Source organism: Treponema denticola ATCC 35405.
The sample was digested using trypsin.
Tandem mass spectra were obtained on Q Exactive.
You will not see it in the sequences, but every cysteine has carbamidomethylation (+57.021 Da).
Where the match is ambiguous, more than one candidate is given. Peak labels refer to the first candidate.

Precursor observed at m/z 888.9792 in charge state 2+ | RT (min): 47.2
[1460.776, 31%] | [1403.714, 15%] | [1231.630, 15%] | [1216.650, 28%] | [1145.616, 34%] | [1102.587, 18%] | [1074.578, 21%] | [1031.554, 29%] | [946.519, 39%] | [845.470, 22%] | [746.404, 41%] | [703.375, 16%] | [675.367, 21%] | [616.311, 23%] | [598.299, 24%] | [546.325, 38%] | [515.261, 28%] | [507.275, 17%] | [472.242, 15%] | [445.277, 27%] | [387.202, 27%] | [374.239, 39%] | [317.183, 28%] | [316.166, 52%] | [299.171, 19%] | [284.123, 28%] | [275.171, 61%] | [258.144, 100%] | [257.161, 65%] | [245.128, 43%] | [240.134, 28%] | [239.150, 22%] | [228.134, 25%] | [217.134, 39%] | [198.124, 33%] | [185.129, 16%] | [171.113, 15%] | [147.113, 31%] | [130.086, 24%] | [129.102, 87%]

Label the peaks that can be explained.
  129.102 y1-H2O
  130.086 y1-NH3
  147.113 y1
  171.113 VA internal
  198.124 b2-H2O
  217.134 PF-CO internal
  228.134 VQ internal
  245.128 PF internal
  257.161 y2-H2O
  258.144 y2-NH3
  275.171 y2
  299.171 b3-H2O
  316.166 PFA internal
  317.183 b3
  374.239 y3
  387.202 PFAA internal
  445.277 y4
  507.275 b10-H2O^2
  515.261 PFAAQ internal
  546.325 y5
  616.311 PFAAQT internal
  675.367 y6
  703.375 b7
  746.404 y7
  845.470 y8
  946.519 y9
  1031.554 b10
  1074.578 y10
  1102.587 b11
  1145.616 y11
  1216.650 y12
  1231.630 b12
  1403.714 b14
  1460.776 y14

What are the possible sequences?
KSTPFAAQTVAETAVQK, probability 99%

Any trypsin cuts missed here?
Total missed: 1 (after K1).

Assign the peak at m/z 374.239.
The m/z 374.239 peak is y3, meaning the last 3 residues (VQK), charge 1+.

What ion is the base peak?
The peak at m/z 258.144 is assigned to y2-NH3, which represents the last 2 residues (QK), charge 1+ after loss of ammonia.